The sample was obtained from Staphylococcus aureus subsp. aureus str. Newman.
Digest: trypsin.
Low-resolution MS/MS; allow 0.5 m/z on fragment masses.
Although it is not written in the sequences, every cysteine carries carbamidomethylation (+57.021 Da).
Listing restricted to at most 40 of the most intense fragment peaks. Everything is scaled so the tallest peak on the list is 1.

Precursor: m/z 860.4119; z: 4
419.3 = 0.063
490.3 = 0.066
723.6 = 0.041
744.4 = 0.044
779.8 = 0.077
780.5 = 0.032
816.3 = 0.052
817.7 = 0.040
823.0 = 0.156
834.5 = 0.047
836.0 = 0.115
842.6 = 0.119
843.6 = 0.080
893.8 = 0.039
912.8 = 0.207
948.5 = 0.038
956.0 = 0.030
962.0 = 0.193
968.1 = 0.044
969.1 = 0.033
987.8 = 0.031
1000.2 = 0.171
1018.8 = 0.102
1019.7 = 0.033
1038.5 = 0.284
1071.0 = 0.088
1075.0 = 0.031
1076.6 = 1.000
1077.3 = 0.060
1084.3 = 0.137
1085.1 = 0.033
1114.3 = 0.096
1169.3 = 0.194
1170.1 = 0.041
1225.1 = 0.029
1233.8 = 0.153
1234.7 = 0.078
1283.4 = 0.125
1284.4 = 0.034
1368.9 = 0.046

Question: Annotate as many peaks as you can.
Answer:
419.3  y3 +PHR(+10)
490.3  y4 +A
834.5  y7 +TQD
948.5  y8 +N
1076.6  y9 +Q
968.1  y17++
1018.8  y18++ +T
1084.3  y19++ +M
1169.3  y21++ +GL
779.8  y21+++
1233.8  y22++ +E
823.0  y22+++
1283.4  y23++ +V
912.8  y25+++ +GL
1000.2  y27+++ +DF
1038.5  y28+++ +D
1114.3  y30+++ +LN
1075.0  y19-H2O++
744.4  b7-NH3

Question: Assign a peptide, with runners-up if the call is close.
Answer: VLNDDFGLVEGLMTTIHAYTGDQNTQDAPHR(+10) [99%]

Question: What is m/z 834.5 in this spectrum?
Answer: What appears at m/z 834.5 is y7, namely the last 7 residues (TQDAPHR), charge 1+.

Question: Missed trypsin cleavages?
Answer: The peptide contains none.